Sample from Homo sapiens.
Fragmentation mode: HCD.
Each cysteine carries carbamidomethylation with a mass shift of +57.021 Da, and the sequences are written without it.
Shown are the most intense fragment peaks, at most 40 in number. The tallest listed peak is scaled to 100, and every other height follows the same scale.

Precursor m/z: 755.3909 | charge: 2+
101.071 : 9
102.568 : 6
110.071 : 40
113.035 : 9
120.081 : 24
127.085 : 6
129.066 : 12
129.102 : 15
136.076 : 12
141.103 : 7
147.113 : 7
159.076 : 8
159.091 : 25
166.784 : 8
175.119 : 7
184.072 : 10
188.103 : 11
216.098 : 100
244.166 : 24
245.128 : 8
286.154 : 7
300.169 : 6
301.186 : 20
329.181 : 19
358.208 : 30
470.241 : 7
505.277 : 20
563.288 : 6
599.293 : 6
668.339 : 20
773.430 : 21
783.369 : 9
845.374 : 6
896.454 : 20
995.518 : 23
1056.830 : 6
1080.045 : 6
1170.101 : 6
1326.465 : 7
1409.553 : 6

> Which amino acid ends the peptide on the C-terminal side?
It is lysine (K).

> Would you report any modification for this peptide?
None.

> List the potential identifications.
1. TNIWVLDYFGGPK - confident, 99%

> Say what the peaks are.
- 120.081: imm. F
- 129.102: y1-H2O+
- 136.076: imm. Y
- 147.113: y1+
- 159.091: imm. W
- 188.103: a2+
- 216.098: b2+
- 244.166: y2+
- 286.154: int WV
- 300.169: int IW
- 301.186: y3+
- 329.181: b3+
- 358.208: y4+
- 505.277: y5+
- 668.339: y6+
- 783.369: y7+
- 896.454: y8+
- 995.518: y9+

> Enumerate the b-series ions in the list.
b2 and b3.